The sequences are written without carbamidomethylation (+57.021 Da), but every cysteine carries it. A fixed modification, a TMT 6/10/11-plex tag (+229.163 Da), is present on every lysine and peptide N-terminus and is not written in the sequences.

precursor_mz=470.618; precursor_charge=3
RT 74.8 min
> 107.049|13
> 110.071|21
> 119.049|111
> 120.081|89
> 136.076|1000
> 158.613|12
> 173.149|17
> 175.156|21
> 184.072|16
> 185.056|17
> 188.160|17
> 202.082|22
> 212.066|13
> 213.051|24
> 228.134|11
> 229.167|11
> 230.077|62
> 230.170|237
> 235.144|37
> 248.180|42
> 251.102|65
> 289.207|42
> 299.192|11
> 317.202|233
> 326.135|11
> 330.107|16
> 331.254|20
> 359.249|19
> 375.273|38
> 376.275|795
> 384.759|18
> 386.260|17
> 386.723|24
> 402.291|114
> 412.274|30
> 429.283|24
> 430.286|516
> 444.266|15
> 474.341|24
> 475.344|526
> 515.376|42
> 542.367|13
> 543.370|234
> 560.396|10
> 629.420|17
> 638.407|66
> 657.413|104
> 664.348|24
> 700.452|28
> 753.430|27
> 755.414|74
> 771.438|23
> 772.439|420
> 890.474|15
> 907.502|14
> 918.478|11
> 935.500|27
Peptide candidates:
1. SLINDYVK 99%
Mods: only the fixed ones; Elemental formula: C59[13C]8H110N12[15N]2O18; Calculated mass: 1408.8332 Da; Intensity explained: 84%; Neutral mass: 1408.832 Da; Order taken from the database: none
Marked peaks: immonium Y at 136.08 | y1+ at 376.28 | y2+ at 475.34 | b2+ at 430.29 | b5+ at 772.44 | intact tag at 230.17 | b3+ at 543.37 | b1+ at 317.20 | a2+ at 402.29 | b4+ at 657.41 | b5-NH3+ at 755.41 | y3+ at 638.41 | internal ND at 230.08 | a1+ at 289.21 | a3+ at 515.38 | b2-H2O+ at 412.27 | y4+ at 753.43 | b6+ at 935.50 | internal ND-CO at 202.08 | y1-NH3+ at 359.25 | a4+ at 629.42 | a6+ at 907.50 | b6-NH3+ at 918.48 | internal IN at 228.13

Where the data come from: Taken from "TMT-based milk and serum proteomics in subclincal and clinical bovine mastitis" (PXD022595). Species: Bos taurus. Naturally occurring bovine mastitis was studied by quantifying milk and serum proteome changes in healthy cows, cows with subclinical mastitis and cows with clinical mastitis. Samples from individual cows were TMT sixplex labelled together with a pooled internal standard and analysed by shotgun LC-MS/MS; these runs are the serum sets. BCA protein assay; 35 µg protein reduced (DTT), alkylated (IAA), acetone-precipitated, trypsin-digested; TMT sixplex labelling with pooled internal standard; DDA LC-MS/MS on Q Exactive. Sample details: material: serum. The protease here was trypsin. The instrument in this experiment was Q Exactive.